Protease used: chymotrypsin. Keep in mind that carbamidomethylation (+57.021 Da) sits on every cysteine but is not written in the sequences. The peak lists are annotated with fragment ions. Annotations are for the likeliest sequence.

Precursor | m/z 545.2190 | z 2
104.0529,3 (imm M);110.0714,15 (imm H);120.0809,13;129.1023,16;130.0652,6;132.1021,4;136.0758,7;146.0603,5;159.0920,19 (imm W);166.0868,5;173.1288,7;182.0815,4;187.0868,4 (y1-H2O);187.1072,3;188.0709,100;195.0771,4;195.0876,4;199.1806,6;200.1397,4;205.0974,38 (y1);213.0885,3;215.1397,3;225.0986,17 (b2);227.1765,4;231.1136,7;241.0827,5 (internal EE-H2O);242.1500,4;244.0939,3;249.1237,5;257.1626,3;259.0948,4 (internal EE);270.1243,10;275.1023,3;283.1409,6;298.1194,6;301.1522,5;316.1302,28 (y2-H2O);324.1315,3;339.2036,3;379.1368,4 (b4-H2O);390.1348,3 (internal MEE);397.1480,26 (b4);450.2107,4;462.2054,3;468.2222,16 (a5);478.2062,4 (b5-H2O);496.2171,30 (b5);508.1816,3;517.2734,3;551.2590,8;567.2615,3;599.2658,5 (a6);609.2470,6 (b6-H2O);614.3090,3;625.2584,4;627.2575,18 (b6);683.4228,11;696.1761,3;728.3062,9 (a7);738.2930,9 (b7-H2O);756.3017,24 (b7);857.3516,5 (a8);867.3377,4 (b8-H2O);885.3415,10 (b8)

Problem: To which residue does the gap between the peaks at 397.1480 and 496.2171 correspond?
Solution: Taking the difference yields 99.0691, in agreement with valine (V), residue mass 99.0684.

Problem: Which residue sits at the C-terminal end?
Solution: That is tryptophan (W).

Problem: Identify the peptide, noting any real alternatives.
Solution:
#1 HSGDVMEEW | 99%